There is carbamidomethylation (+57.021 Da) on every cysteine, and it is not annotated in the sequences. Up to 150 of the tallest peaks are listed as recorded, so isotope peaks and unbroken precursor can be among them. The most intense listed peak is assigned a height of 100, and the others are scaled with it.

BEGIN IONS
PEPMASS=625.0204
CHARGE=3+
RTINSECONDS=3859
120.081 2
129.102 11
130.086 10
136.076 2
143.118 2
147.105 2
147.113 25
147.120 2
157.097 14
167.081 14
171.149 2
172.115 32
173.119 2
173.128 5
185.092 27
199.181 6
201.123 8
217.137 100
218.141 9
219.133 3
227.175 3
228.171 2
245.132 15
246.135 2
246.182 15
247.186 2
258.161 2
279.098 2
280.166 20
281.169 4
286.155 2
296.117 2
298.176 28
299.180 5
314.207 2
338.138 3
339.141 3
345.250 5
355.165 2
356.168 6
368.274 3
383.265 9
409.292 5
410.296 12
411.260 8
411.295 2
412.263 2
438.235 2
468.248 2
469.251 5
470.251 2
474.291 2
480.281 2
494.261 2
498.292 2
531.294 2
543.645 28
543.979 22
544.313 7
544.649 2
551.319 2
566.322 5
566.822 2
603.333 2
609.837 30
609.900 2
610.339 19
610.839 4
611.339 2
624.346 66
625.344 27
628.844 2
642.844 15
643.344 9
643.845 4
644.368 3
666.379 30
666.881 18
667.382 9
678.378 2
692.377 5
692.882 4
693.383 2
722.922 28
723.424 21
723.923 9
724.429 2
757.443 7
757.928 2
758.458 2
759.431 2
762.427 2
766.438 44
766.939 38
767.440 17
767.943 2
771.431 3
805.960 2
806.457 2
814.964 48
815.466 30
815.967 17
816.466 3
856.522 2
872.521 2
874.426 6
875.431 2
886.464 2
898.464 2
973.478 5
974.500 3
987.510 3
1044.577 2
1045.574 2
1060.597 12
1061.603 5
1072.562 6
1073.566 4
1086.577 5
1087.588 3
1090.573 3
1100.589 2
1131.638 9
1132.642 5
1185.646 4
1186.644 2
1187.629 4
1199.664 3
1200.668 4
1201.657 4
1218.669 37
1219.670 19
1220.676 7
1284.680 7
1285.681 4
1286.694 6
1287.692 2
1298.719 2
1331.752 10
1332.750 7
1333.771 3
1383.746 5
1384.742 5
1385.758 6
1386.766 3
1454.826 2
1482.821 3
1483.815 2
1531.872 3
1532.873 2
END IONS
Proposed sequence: MIPSLISASTLREEVVK
Assignment confidence: secure
PTMs: none
Theoretical neutral mass: 1872.0390 Da
Matched intensity: 70%
Bond coverage: 14 of 16
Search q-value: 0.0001
Source protein: 3-isopropylmalate dehydrogenase (leuB, A0A857DKW9)
Residues: 110-126
Taxon: Dehalobacter restrictus
Stretches of unproven order: M1-I2, S9-T10
Fragment annotation: 129.10 = y1-H2O | 130.09 = y1-NH3 | 147.11 = y1 | 157.10 = internal-PS-CO | 167.08 = internal-PS-H2O | 173.13 = y3++ | 185.09 = internal-PS | 199.18 = internal-LI-CO | 201.12 = internal-SL | 217.14 = a2 | 218.14 = a2 iso1 | 227.18 = internal-LI | 228.17 = y2-H2O | 245.13 = b2 | 246.14 = b2 iso1 | 246.18 = y2 | 247.19 = y2 iso1 | 280.17 = internal-IPS-H2O | 281.17 = internal-IPS-H2O iso1 | 298.18 = internal-IPS | 299.18 = internal-IPS iso1 | 314.21 = internal-SLI | 345.25 = y3 | 411.26 = internal-IPSL | 412.26 = internal-IPSL iso1 | 474.29 = y4 | 498.29 = internal-PSLIS | 543.65 = y15+++ | 543.98 = y15+++ iso1 | 544.31 = y15+++ iso2 | 544.65 = y15+++ iso3 | 566.32 = y10++ | 566.82 = y10++ iso1 | 603.33 = y5 | 609.84 = y11++ | 610.34 = y11++ iso1 | 610.84 = y11++ iso2 | 611.34 = y11++ iso3 | 666.38 = y12++ | 666.88 = y12++ iso1 | 667.38 = y12++ iso2 | 722.92 = y13++ | 723.42 = y13++ iso1 | 723.92 = y13++ iso2 | 724.43 = y13++ iso3 | 757.93 = y14-NH3++ | 759.43 = y6 | 766.44 = y14++ | 766.94 = y14++ iso1 | 767.44 = y14++ iso2 | 767.94 = y14++ iso3 | 805.96 = y15-H2O++ | 806.46 = y15-H2O++ iso1 | 814.96 = y15++ | 815.47 = y15++ iso1 | 815.97 = y15++ iso2 | 816.47 = y15++ iso3 | 872.52 = y7 | 1060.60 = y9 | 1061.60 = y9 iso1 | 1131.64 = y10 | 1132.64 = y10 iso1 | 1200.67 = y11-H2O | 1218.67 = y11 | 1219.67 = y11 iso1 | 1220.68 = y11 iso2 | 1331.75 = y12 | 1332.75 = y12 iso1 | 1531.87 = y14 | 1532.87 = y14 iso1

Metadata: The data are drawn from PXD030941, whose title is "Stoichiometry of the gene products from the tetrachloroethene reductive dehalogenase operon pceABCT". Species: Dehalobacter restrictus. Digestion: trypsin. Fragmentation was carried out by HCD, with Orbitrap Exploris 480 as the instrument.